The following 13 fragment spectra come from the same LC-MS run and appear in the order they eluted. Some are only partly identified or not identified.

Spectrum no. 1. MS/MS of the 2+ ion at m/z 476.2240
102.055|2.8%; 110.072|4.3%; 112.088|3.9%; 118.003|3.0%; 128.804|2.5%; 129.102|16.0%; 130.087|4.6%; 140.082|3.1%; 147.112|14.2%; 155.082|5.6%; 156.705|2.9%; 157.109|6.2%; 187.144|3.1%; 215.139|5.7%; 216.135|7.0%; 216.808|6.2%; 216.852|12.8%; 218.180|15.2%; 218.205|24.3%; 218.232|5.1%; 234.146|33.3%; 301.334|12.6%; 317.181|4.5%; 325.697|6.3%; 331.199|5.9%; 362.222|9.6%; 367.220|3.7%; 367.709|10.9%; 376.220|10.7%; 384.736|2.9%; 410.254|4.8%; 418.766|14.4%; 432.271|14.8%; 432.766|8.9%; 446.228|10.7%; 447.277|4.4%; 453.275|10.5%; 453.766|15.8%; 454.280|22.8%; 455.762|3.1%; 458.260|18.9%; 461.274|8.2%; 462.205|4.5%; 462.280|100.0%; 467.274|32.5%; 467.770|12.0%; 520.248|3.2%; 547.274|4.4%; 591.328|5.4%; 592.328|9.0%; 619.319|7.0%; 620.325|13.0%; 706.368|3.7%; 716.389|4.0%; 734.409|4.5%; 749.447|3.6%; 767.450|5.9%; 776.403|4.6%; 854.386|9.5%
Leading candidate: none found

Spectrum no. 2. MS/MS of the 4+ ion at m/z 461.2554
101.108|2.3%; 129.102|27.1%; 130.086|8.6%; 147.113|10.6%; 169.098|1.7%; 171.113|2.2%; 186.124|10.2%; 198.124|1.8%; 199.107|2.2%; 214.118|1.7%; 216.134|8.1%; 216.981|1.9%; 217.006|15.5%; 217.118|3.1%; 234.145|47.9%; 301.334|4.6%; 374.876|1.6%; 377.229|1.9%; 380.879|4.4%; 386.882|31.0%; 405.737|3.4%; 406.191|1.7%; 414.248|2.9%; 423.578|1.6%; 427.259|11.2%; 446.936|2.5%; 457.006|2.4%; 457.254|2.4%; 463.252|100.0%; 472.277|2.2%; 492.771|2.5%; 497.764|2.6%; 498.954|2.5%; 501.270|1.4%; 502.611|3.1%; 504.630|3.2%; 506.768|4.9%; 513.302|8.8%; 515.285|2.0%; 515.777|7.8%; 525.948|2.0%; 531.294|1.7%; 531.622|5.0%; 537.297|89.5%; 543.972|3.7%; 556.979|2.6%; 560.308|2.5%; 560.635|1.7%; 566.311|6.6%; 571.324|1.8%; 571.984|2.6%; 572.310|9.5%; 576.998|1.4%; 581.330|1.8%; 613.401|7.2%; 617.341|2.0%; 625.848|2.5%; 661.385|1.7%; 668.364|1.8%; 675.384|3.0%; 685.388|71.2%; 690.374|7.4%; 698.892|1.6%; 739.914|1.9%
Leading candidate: unassigned

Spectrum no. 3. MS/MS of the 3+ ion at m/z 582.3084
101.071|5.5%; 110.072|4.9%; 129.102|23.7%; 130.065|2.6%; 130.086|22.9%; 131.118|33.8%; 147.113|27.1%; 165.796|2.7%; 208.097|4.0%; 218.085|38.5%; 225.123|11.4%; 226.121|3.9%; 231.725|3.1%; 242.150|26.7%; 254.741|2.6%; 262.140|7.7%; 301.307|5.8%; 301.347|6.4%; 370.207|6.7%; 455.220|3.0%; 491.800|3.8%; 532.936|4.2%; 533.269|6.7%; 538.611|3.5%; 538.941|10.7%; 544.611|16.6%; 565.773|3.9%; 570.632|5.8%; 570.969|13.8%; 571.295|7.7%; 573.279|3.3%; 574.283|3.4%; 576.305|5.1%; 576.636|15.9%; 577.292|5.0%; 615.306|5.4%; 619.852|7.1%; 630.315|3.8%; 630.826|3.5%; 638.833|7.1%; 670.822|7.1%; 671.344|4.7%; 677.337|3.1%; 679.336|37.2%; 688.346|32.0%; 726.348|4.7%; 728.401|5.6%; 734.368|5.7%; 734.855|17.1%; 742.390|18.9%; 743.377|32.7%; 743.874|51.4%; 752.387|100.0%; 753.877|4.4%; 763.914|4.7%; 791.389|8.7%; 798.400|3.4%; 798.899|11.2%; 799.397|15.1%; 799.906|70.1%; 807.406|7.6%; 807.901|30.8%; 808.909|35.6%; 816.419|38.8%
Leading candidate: LQQVISRRQEMNDK, fairly confident
What each peak is:
101.071|5.5% Imm-Q; 110.072|4.9% ?; 129.102|23.7% y1-H2O; 130.065|2.6% ?; 130.086|22.9% y1-NH3; 131.118|33.8% ?; 147.113|27.1% y1; 165.796|2.7% ?; 208.097|4.0% ?; 218.085|38.5% ?; 225.123|11.4% b2-NH3; 226.121|3.9% ?; 231.725|3.1% ?; 242.150|26.7% b2; 254.741|2.6% ?; 262.140|7.7% y2; 301.307|5.8% ?; 301.347|6.4% ?; 370.207|6.7% b3; 455.220|3.0% ?; 491.800|3.8% ?; 532.936|4.2% ?; 533.269|6.7% ?; 538.611|3.5% ?; 538.941|10.7% ?; 544.611|16.6% y13+++; 565.773|3.9% ?; 570.632|5.8% ?; 570.969|13.8% ?; 571.295|7.7% ?; 573.279|3.3% y9-H2O++; 574.283|3.4% ?; 576.305|5.1% parent-H2O+++; 576.636|15.9% parent-NH3+++; 577.292|5.0% ?; 615.306|5.4% ?; 619.852|7.1% b10++; 630.315|3.8% y10-NH3++; 630.826|3.5% ?; 638.833|7.1% y10++; 670.822|7.1% ?; 671.344|4.7% ?; 677.337|3.1% ?; 679.336|37.2% ?; 688.346|32.0% ?; 726.348|4.7% ?; 728.401|5.6% ?; 734.368|5.7% ?; 734.855|17.1% ?; 742.390|18.9% b12++; 743.377|32.7% y12-H2O++; 743.874|51.4% y12-NH3++; 752.387|100.0% y12++; 753.877|4.4% ?; 763.914|4.7% ?; 791.389|8.7% b13-NH3++; 798.400|3.4% ?; 798.899|11.2% ?; 799.397|15.1% ?; 799.906|70.1% b13++; 807.406|7.6% y13-H2O++; 807.901|30.8% y13-NH3++; 808.909|35.6% ?; 816.419|38.8% y13++

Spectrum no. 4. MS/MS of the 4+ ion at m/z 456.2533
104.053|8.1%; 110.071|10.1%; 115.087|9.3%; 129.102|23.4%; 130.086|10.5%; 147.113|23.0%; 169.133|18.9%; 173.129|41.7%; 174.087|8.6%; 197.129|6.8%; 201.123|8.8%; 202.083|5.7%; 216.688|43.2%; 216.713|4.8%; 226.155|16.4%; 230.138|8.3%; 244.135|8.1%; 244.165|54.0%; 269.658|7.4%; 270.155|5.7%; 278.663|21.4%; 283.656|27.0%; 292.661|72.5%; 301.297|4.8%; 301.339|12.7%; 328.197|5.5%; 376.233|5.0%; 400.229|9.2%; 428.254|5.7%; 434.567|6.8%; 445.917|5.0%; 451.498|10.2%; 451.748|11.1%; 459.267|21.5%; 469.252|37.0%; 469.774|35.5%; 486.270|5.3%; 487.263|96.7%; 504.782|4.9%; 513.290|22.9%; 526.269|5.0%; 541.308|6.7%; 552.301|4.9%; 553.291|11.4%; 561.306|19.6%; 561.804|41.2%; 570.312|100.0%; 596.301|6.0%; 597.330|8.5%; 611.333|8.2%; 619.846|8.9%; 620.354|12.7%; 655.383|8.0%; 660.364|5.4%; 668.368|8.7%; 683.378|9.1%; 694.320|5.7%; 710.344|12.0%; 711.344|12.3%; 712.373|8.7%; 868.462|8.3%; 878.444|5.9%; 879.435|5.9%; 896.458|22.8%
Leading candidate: MITGAAPISTPVLTFFR, doubtful
What each peak is:
104.053|8.1% Imm-M; 110.071|10.1% ?; 115.087|9.3% ?; 129.102|23.4% ?; 130.086|10.5% ?; 147.113|23.0% ?; 169.133|18.9% ?; 173.129|41.7% ?; 174.087|8.6% ?; 197.129|6.8% ?; 201.123|8.8% ?; 202.083|5.7% ?; 216.688|43.2% ?; 216.713|4.8% ?; 226.155|16.4% ?; 230.138|8.3% ?; 244.135|8.1% ?; 244.165|54.0% ?; 269.658|7.4% ?; 270.155|5.7% ?; 278.663|21.4% ?; 283.656|27.0% ?; 292.661|72.5% ?; 301.297|4.8% ?; 301.339|12.7% ?; 328.197|5.5% ?; 376.233|5.0% ?; 400.229|9.2% ?; 428.254|5.7% ?; 434.567|6.8% ?; 445.917|5.0% ?; 451.498|10.2% ?; 451.748|11.1% parent-H2O++++; 459.267|21.5% ?; 469.252|37.0% y3; 469.774|35.5% ?; 486.270|5.3% ?; 487.263|96.7% ?; 504.782|4.9% ?; 513.290|22.9% ?; 526.269|5.0% ?; 541.308|6.7% ?; 552.301|4.9% y4-H2O; 553.291|11.4% ?; 561.306|19.6% ?; 561.804|41.2% ?; 570.312|100.0% y4; 596.301|6.0% ?; 597.330|8.5% ?; 611.333|8.2% ?; 619.846|8.9% ?; 620.354|12.7% ?; 655.383|8.0% ?; 660.364|5.4% ?; 668.368|8.7% ?; 683.378|9.1% y5; 694.320|5.7% ?; 710.344|12.0% ?; 711.344|12.3% ?; 712.373|8.7% ?; 868.462|8.3% ?; 878.444|5.9% ?; 879.435|5.9% ?; 896.458|22.8% ?

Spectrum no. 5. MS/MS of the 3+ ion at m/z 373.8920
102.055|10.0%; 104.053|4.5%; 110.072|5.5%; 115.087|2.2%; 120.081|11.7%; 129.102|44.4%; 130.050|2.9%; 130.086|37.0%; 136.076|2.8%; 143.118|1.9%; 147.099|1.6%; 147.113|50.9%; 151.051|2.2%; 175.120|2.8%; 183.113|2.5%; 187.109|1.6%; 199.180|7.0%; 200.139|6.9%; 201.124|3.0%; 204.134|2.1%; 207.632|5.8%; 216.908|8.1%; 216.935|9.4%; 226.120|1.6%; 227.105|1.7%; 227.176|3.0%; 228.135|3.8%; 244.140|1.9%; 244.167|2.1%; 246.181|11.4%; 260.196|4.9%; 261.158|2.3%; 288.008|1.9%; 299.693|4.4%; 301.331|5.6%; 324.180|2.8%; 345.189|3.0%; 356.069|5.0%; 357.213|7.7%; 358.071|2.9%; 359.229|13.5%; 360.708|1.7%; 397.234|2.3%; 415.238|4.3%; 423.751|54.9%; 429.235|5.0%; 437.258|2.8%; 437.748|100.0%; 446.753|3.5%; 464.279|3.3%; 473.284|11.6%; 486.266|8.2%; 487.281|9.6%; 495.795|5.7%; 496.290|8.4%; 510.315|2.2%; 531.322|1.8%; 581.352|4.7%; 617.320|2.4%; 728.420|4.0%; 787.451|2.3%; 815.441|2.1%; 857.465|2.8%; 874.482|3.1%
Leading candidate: RTRIAFEVK, leaning
What each peak is:
102.055|10.0% Imm-E; 104.053|4.5% ?; 110.072|5.5% ?; 115.087|2.2% ?; 120.081|11.7% Imm-F; 129.102|44.4% y1-H2O; 130.050|2.9% ?; 130.086|37.0% y1-NH3; 136.076|2.8% ?; 143.118|1.9% ?; 147.099|1.6% ?; 147.113|50.9% y1; 151.051|2.2% ?; 175.120|2.8% ?; 183.113|2.5% ?; 187.109|1.6% ?; 199.180|7.0% ?; 200.139|6.9% ?; 201.124|3.0% ?; 204.134|2.1% ?; 207.632|5.8% b3++; 216.908|8.1% ?; 216.935|9.4% ?; 226.120|1.6% ?; 227.105|1.7% ?; 227.176|3.0% ?; 228.135|3.8% ?; 244.140|1.9% ?; 244.167|2.1% ?; 246.181|11.4% y2; 260.196|4.9% ?; 261.158|2.3% ?; 288.008|1.9% ?; 299.693|4.4% b5++; 301.331|5.6% ?; 324.180|2.8% ?; 345.189|3.0% ?; 356.069|5.0% ?; 357.213|7.7% y3-H2O; 358.071|2.9% ?; 359.229|13.5% ?; 360.708|1.7% ?; 397.234|2.3% b3-NH3; 415.238|4.3% ?; 423.751|54.9% ?; 429.235|5.0% b7-NH3++; 437.258|2.8% ?; 437.748|100.0% b7++; 446.753|3.5% ?; 464.279|3.3% ?; 473.284|11.6% y8-H2O++; 486.266|8.2% ?; 487.281|9.6% b8++; 495.795|5.7% ?; 496.290|8.4% ?; 510.315|2.2% b4-NH3; 531.322|1.8% ?; 581.352|4.7% b5-NH3; 617.320|2.4% ?; 728.420|4.0% b6-NH3; 787.451|2.3% ?; 815.441|2.1% ?; 857.465|2.8% b7-NH3; 874.482|3.1% b7

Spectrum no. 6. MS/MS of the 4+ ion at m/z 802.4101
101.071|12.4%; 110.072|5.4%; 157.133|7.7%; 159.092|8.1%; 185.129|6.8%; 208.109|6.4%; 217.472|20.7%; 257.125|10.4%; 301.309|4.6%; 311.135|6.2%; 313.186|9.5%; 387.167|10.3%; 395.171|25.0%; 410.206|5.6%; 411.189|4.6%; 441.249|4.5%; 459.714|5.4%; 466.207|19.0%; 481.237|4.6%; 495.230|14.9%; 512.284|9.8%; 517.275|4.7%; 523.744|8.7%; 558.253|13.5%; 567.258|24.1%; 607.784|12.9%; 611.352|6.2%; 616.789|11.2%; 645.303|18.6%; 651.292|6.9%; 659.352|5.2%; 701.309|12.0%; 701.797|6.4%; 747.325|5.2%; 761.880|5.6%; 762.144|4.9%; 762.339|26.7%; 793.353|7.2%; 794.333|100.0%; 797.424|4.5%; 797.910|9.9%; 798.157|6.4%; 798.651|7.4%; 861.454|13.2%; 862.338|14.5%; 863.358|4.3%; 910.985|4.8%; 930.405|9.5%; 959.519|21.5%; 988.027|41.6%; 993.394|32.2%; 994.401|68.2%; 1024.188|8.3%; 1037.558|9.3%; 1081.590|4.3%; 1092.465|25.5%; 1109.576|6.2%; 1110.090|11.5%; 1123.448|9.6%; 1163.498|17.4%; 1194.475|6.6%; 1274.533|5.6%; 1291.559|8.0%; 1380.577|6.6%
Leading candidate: no confident match

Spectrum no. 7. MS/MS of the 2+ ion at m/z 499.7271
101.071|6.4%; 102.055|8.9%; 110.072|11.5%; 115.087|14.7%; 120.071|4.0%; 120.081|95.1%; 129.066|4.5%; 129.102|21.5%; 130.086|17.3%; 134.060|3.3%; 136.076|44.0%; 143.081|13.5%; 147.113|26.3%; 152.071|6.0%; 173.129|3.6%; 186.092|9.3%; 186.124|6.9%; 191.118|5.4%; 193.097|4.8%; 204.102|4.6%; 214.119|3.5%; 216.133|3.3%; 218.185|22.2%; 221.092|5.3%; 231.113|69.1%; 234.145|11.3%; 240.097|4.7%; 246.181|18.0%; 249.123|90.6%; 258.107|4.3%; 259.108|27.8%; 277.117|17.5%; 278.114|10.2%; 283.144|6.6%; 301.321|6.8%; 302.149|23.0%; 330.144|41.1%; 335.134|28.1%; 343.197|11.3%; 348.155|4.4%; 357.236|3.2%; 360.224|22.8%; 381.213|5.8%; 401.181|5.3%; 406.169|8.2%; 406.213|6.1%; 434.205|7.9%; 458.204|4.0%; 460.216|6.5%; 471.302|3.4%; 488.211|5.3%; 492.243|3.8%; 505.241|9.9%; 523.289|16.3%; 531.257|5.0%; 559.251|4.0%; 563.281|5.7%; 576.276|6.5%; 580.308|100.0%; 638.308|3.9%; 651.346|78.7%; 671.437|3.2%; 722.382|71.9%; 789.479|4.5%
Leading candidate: unknown
Several fragments fit a peptide of similar m/z: EFAAGYNVK/2 at m/z 499.75, with y1 = 147.11; y2 = 246.18; b2 = 277.12; b3 = 348.16; y3 = 360.22; y4 = 523.29; y5 = 580.31; y6 = 651.35; y7 = 722.38

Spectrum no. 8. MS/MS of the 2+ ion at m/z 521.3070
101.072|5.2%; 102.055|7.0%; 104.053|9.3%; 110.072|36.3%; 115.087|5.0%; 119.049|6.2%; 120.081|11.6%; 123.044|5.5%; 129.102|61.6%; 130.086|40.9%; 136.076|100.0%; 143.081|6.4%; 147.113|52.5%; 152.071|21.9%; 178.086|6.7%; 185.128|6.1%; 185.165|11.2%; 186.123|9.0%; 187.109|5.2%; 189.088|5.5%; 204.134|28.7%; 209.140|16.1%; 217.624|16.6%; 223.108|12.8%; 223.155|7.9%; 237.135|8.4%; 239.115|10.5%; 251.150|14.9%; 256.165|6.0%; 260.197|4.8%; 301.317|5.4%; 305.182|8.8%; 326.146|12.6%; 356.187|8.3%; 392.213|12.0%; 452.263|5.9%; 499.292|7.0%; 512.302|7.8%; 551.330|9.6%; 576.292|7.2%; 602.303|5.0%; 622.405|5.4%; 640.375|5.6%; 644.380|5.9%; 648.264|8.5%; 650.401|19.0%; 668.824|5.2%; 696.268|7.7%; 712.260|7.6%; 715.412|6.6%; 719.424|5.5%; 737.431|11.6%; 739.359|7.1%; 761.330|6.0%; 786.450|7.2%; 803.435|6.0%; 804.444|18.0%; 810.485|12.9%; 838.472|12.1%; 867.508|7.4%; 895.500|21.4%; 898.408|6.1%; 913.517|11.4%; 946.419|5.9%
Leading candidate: (pyro)-QAIRVVSTGK, fairly confident
What each peak is:
101.072|5.2% Imm-Q; 102.055|7.0% ?; 104.053|9.3% ?; 110.072|36.3% ?; 115.087|5.0% ?; 119.049|6.2% ?; 120.081|11.6% ?; 123.044|5.5% ?; 129.102|61.6% y1-H2O; 130.086|40.9% y1-NH3; 136.076|100.0% ?; 143.081|6.4% ?; 147.113|52.5% y1; 152.071|21.9% ?; 178.086|6.7% ?; 185.128|6.1% ?; 185.165|11.2% ?; 186.123|9.0% y2-H2O; 187.109|5.2% y2-NH3; 189.088|5.5% ?; 204.134|28.7% y2; 209.140|16.1% ?; 217.624|16.6% ?; 223.108|12.8% ?; 223.155|7.9% ?; 237.135|8.4% ?; 239.115|10.5% ?; 251.150|14.9% ?; 256.165|6.0% ?; 260.197|4.8% ?; 301.317|5.4% ?; 305.182|8.8% y3; 326.146|12.6% ?; 356.187|8.3% ?; 392.213|12.0% y4; 452.263|5.9% b4; 499.292|7.0% ?; 512.302|7.8% parent-H2O++; 551.330|9.6% b5; 576.292|7.2% ?; 602.303|5.0% ?; 622.405|5.4% a6; 640.375|5.6% ?; 644.380|5.9% ?; 648.264|8.5% ?; 650.401|19.0% b6; 668.824|5.2% ?; 696.268|7.7% ?; 712.260|7.6% ?; 715.412|6.6% ?; 719.424|5.5% b7-H2O; 737.431|11.6% b7; 739.359|7.1% ?; 761.330|6.0% ?; 786.450|7.2% ?; 803.435|6.0% ?; 804.444|18.0% ?; 810.485|12.9% a8; 838.472|12.1% b8; 867.508|7.4% a9; 895.500|21.4% b9; 898.408|6.1% ?; 913.517|11.4% ?; 946.419|5.9% ?

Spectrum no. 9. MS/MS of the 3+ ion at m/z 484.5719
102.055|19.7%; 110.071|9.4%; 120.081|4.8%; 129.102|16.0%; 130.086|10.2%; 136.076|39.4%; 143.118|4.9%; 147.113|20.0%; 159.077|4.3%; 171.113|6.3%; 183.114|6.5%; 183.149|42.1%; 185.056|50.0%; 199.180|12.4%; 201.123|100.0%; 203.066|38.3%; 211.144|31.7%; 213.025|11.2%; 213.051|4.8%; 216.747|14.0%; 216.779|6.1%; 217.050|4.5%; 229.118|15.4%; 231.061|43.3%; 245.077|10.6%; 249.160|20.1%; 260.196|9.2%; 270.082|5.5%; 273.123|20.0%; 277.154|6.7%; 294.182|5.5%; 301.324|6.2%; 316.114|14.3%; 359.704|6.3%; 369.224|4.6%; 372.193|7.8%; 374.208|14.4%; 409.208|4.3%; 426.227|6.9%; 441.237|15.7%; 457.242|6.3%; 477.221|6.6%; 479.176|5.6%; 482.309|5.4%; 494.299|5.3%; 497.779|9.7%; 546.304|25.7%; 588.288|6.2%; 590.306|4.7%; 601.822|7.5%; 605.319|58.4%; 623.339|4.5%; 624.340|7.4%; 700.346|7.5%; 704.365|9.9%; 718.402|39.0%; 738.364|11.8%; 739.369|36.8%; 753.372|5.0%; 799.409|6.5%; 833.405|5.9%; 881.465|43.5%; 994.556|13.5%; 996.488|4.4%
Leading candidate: DDEPLYIGNRMK as its M+1 isotope, fairly confident
What each peak is:
102.055|19.7% Imm-E; 110.071|9.4% ?; 120.081|4.8% ?; 129.102|16.0% y1-H2O; 130.086|10.2% y1-NH3; 136.076|39.4% Imm-Y; 143.118|4.9% ?; 147.113|20.0% y1; 159.077|4.3% ?; 171.113|6.3% ?; 183.114|6.5% ?; 183.149|42.1% ?; 185.056|50.0% ?; 199.180|12.4% ?; 201.123|100.0% ?; 203.066|38.3% a2; 211.144|31.7% ?; 213.025|11.2% ?; 213.051|4.8% b2-H2O; 216.747|14.0% ?; 216.779|6.1% ?; 217.050|4.5% ?; 229.118|15.4% ?; 231.061|43.3% b2; 245.077|10.6% ?; 249.160|20.1% ?; 260.196|9.2% ?; 270.082|5.5% ?; 273.123|20.0% ?; 277.154|6.7% ?; 294.182|5.5% ?; 301.324|6.2% ?; 316.114|14.3% ?; 359.704|6.3% y6++; 369.224|4.6% ?; 372.193|7.8% ?; 374.208|14.4% internal PLY; 409.208|4.3% ?; 426.227|6.9% ?; 441.237|15.7% y7++; 457.242|6.3% ?; 477.221|6.6% ?; 479.176|5.6% ?; 482.309|5.4% ?; 494.299|5.3% ?; 497.779|9.7% y8++; 546.304|25.7% y9++; 588.288|6.2% y5-NH3; 590.306|4.7% ?; 601.822|7.5% y10-H2O++; 605.319|58.4% y5; 623.339|4.5% ?; 624.340|7.4% ?; 700.346|7.5% ?; 704.365|9.9% ?; 718.402|39.0% y6; 738.364|11.8% ?; 739.369|36.8% ?; 753.372|5.0% ?; 799.409|6.5% ?; 833.405|5.9% ?; 881.465|43.5% y7; 994.556|13.5% y8; 996.488|4.4% ?

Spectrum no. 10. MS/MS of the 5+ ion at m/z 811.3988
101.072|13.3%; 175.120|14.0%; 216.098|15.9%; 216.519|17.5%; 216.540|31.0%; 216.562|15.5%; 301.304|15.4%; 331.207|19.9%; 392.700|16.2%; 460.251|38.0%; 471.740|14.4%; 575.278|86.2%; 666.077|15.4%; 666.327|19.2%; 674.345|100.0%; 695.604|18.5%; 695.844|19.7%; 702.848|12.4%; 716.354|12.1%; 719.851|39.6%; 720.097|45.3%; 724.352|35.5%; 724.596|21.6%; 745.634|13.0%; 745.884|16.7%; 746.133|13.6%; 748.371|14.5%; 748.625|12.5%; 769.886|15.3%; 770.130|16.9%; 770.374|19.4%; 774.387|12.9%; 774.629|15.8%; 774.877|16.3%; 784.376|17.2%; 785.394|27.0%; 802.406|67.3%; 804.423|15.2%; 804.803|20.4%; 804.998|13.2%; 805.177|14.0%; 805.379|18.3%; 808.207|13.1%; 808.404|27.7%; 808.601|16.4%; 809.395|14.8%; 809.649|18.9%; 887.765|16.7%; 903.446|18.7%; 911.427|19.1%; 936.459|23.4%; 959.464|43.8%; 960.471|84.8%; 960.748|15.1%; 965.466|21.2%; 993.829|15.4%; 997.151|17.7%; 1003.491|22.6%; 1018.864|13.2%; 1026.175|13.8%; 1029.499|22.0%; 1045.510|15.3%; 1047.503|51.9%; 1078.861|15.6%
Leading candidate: unidentified

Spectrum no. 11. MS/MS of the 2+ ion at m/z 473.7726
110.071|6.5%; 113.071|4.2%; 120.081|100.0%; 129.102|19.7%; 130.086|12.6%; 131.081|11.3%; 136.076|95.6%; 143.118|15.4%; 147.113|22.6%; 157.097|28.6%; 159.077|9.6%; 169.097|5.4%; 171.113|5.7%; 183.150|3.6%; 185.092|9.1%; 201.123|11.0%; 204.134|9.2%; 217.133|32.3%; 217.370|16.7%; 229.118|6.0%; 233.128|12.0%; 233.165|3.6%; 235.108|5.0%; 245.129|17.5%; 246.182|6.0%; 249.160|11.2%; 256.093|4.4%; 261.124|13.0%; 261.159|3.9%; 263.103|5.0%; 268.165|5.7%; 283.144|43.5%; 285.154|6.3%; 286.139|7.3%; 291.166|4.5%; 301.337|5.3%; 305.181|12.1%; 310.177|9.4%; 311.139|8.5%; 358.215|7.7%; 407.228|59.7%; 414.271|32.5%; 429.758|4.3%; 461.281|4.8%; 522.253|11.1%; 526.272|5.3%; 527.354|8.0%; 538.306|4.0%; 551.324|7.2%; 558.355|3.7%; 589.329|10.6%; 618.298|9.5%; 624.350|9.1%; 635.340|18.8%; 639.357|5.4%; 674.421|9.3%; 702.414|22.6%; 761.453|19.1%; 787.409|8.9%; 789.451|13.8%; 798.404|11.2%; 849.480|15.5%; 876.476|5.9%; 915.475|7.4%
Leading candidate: unassigned

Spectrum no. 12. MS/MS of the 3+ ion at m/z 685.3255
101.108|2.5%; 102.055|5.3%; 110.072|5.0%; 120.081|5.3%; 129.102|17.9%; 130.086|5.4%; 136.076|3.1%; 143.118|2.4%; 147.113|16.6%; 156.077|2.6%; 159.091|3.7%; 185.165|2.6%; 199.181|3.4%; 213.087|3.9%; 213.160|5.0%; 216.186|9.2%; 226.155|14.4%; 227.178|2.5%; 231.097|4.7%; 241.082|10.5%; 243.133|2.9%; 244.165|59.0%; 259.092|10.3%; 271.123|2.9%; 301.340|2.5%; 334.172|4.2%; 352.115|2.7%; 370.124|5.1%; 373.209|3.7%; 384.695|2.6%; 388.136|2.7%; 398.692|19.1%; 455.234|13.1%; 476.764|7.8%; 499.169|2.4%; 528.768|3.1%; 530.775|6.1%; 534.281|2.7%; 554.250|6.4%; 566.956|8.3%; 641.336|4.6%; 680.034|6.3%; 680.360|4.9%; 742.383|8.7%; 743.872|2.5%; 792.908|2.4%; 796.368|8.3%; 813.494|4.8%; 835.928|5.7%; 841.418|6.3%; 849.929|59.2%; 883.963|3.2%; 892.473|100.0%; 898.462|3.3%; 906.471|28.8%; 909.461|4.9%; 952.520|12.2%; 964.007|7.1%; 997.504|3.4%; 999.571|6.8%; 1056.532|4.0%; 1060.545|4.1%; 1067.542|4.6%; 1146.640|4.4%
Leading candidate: unassigned
Several fragments fit a peptide of similar m/z: MREHLELFWSRVNIPK/3 at m/z 685.70, with y1 = 147.11; y2 = 244.17; b4 = 554.25; y7 = 813.49; b7 = 909.46; y8 = 999.57; b8 = 1056.53; y9 = 1146.64

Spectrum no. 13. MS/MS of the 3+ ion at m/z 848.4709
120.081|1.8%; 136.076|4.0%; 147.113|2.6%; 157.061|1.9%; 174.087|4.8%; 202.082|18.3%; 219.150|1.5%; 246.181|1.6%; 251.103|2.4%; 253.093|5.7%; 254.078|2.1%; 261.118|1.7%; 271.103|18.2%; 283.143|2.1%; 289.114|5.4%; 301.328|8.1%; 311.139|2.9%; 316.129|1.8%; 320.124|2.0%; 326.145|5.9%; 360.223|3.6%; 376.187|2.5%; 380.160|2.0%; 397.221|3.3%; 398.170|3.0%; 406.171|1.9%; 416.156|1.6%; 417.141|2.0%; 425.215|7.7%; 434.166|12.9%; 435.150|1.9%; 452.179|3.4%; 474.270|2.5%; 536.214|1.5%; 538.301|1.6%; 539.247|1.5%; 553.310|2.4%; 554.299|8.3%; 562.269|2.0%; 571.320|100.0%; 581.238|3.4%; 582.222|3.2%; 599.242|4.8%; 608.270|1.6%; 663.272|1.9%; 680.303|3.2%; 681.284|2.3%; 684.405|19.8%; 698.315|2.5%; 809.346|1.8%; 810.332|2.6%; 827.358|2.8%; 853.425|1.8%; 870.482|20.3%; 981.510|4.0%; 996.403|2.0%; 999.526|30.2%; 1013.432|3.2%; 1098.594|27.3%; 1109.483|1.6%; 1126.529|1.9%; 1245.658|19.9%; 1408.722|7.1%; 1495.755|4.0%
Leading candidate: not identified
Several fragments fit a peptide of similar m/z: NSSYFVEWIPNNVK/2 at m/z 848.92, with y1 = 147.11; b2 = 202.08; y2 = 246.18; b3 = 289.11; y3 = 360.22; b4 = 452.18; y4 = 474.27; y5 = 571.32; b5 = 599.24; y6 = 684.41; b6 = 698.32; b7 = 827.36; y7 = 870.48; y8 = 999.53; b8 = 1013.43; y9 = 1098.59; y10 = 1245.66; y11 = 1408.72; y12 = 1495.76

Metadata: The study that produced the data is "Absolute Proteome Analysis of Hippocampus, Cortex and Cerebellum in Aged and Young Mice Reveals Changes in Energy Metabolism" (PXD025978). Species: Mus musculus. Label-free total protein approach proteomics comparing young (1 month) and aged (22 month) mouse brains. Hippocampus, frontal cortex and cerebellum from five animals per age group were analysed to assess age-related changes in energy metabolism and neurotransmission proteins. Recorded for this sample: strain: C57BL/10J; extract: SDS lysate, MED FASP LysC and trypsin digest. The peptides come from proteins digested with trypsin. The instrument in this experiment was Q Exactive HF; ions were fragmented by HCD.